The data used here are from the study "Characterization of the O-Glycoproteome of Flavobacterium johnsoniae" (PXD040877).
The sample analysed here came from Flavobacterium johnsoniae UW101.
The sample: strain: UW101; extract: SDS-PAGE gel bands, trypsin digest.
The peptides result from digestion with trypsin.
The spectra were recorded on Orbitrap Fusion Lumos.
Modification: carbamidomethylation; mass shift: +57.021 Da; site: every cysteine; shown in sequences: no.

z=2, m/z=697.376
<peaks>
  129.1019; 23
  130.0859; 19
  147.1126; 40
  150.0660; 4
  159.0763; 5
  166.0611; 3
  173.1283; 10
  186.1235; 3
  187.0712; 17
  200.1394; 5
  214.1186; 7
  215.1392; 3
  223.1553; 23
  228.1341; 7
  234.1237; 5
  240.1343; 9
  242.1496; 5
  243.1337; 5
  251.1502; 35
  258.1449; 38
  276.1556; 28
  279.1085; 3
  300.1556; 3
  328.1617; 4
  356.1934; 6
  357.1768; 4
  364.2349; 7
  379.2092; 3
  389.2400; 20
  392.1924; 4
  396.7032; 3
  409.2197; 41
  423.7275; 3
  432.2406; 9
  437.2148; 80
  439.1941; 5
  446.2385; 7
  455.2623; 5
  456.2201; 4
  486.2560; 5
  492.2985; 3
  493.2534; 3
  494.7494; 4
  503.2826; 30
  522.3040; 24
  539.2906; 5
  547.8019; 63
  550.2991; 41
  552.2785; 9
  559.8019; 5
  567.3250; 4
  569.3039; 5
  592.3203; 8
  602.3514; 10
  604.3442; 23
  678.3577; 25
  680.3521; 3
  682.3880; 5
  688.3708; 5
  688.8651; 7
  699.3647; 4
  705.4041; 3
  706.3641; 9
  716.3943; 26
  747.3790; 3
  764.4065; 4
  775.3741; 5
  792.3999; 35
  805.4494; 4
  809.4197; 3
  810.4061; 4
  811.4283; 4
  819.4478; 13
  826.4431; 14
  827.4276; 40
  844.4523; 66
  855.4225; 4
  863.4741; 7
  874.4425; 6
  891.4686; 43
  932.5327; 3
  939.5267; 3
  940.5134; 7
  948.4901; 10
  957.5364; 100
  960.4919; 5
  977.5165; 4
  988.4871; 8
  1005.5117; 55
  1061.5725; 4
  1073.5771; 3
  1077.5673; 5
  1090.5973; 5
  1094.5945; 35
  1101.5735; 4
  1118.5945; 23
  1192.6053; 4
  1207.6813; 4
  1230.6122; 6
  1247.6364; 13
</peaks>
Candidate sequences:
- GELHIQNVNLEK, very strong
Theoretical neutral mass: 1392.7361 Da; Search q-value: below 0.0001; From protein: Regulator of chromosome condensation, RCC1 (Fjoh_1189, A5FKP6); Species: Flavobacterium johnsoniae
Ion assignments: 957.5364 y8 | 437.2148 b4 | 844.4523 y7 | 547.8019 y9++ | 1005.5117 b9 | 891.4686 b8 | 409.2197 a4 | 550.2991 b5 | 147.1126 y1 | 827.4276 y7-NH3 | 258.1449 y2-H2O | 251.1502 int(LH) | 1094.5945 y9 | 792.3999 b7 | 503.2826 y4 | 276.1556 y2 | 716.3943 y6 | 678.3577 b6 | 522.3040 a5 | 1118.5945 b10 | 223.1553 int(LH-CO) | 604.3442 y10++ | 129.1019 y1-H2O | 389.2400 y3 | 130.0859 y1-NH3 | 187.0712 b2 | 826.4431 y7-H2O | 1247.6364 b11 | 602.3514 y5 | 988.4871 b9-NH3 | 863.4741 a8 | 364.2349 int(LHI) | 688.8651 precursor-NH3++ | 940.5134 y8-NH3 | 214.1186 int(NV) | 446.2385 b8++ | 228.1341 int(NL) | 874.4425 b8-NH3 | 356.1934 int(IQN) | 1230.6122 b11-NH3 | 559.8019 b10++ | 539.2906 y9-NH3++ | 486.2560 y4-NH3 | 775.3741 b7-NH3 | 455.2623 int(IQNV) | 1090.5973 a10 | 200.1394 int(NL-CO) | 1077.5673 y9-NH3 | 159.0763 a2 | 242.1496 int(IQ) | 688.3708 precursor-H2O++ | 243.1337 int(EL) | 357.1768 int(NLE) | 328.1617 int(NVN) | 1207.6813 y10 | 764.4065 a7 | 1101.5735 b10-NH3 | 494.7494 b9-NH3++ | 977.5165 a9 | 456.2201 int(QNVN) | 699.3647 y6-NH3 | 379.2092 int(HIQ) | 300.1556 b3 | 186.1235 int(NV-CO) | 493.2534 int(HIQN) | 396.7032 b7++ | 939.5267 y8-H2O | 215.1392 int(EL-CO)